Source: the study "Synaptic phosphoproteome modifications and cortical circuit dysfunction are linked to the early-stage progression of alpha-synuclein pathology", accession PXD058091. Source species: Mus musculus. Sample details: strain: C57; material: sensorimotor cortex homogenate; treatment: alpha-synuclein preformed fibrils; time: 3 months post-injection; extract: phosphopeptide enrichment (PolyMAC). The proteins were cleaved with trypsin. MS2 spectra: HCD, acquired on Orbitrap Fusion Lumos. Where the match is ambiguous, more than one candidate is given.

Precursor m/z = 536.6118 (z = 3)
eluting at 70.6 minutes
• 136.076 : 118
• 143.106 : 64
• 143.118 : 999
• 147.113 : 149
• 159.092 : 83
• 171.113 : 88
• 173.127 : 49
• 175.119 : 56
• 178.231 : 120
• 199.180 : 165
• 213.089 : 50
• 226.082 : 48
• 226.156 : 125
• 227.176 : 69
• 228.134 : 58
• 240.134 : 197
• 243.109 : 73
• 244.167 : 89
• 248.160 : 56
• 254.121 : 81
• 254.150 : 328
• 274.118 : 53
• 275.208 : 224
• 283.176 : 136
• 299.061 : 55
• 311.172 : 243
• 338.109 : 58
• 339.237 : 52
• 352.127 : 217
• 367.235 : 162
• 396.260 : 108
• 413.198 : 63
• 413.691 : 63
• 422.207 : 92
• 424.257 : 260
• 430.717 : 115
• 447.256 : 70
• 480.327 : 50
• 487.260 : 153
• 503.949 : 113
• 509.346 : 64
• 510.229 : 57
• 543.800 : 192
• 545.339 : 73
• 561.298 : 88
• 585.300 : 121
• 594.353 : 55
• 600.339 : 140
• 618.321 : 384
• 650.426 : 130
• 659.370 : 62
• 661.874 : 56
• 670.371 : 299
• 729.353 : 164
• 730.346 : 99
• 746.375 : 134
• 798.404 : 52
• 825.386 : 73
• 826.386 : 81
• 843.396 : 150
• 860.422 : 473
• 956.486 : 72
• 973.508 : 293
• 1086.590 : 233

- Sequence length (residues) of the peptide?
  It has 15 residues.

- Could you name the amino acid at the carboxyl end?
  Lysine (K)

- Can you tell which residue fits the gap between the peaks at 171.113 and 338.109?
  Subtraction gives 166.996, which matches the residue mass of serine (S) with phosphorylation (166.998).

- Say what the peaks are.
  143.118 (a2), 147.113 (y1), 171.113 (b2), 199.180 (internal LL-CO), 227.176 (internal LL), 228.134 (internal LN), 240.134 (b3-H3PO4), 243.109 (internal NQ), 275.208 (y2), 311.172 (b4-H3PO4), 338.109 (b3), 352.127 (internal IS(ph)A), 422.207 (y8-NH3(2+)), 424.257 (b5-H3PO4), 430.717 (y8(2+)), 447.256 (y4), 487.260 (y9(2+)), 503.949 (prec-H3PO4(3+)), 543.800 (y10(2+)), 561.298 (y5), 600.339 (y11(2+)), 618.321 (y6), 650.426 (b7-H3PO4), 670.371 (y13-H3PO4(2+)), 729.353 (y7-NH3), 746.375 (y7), 843.396 (y8-NH3), 860.422 (y8), 956.486 (y9-NH3), 973.508 (y9), 1086.590 (y10)

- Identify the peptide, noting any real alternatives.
  GIS(ph)ALLLNQGNGDKK - very high

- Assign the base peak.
  m/z 143.118 is due to a2, that is, the first 2 residues (GI), charge 1+, minus CO.

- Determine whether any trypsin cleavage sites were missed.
  1 altogether: after K14.

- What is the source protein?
  Sodium/calcium exchanger 2 (Slc8a2, Q8K596), residues 620 to 634; the same sequence is also encoded elsewhere (other genes: 1).